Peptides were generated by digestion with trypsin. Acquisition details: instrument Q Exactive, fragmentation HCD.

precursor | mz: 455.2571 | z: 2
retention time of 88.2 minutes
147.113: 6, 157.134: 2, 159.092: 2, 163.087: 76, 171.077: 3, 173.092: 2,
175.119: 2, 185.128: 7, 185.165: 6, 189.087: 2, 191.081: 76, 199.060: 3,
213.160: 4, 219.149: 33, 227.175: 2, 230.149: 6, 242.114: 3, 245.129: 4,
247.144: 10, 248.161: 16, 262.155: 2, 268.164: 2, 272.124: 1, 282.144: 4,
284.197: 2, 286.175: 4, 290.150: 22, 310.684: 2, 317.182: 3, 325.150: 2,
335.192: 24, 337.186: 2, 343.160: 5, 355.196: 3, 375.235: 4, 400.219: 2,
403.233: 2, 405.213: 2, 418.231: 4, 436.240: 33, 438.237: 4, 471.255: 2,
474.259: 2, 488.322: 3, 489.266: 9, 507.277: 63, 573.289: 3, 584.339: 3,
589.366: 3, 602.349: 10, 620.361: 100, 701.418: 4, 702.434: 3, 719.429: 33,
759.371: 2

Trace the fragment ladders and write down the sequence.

A precursor at m/z 455.2571 with charge 2+ means a neutral mass of 908.500 Da.

y ladder, read from the C-terminal end, beginning with water plus a proton (19.018):
y1 147.113: +128.095 = K
y2 248.161: +101.048 = T
y3 335.192: +87.031 = S
y4 436.240: +101.048 = T
y5 507.277: +71.037 = A
y6 620.361: +113.084 = L/I
y7 719.429: +99.068 = V
Taking the last y ion from MH+ leaves 190.08 = F with the terminal +43.01

b series from the N-terminal end, starting value H+ (1.007):
b1 191.081: +190.074 = F with the terminal +43.01
b2 290.150: +99.069 = V
b3 403.233: +113.083 = L/I

The peptide [+43.0058]-FVIATSTK is the match, with a theoretical mass of 908.497 Da. Caveat: nothing in these steps tells L from I.

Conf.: highly likely
Peak annotations: 147.113 -> y1; 157.134 -> int(IA-CO); 163.087 -> a1; 171.077 -> int(TS-H2O); 173.092 -> int(AT); 185.128 -> int(IA); 185.165 -> int(VI-CO); 189.087 -> int(TS); 191.081 -> b1; 213.160 -> int(VI); 230.149 -> y2-H2O; 248.161 -> y2; 262.155 -> a2; 268.164 -> int(IAT-H2O); 284.197 -> int(VIA); 286.175 -> int(IAT); 290.150 -> b2; 310.684 -> y6(2+); 317.182 -> y3-H2O; 335.192 -> y3; 375.235 -> a3; 403.233 -> b3; 418.231 -> y4-H2O; 436.240 -> y4; 489.266 -> y5-H2O; 507.277 -> y5; 602.349 -> y6-H2O; 620.361 -> y6; 701.418 -> y7-H2O; 719.429 -> y7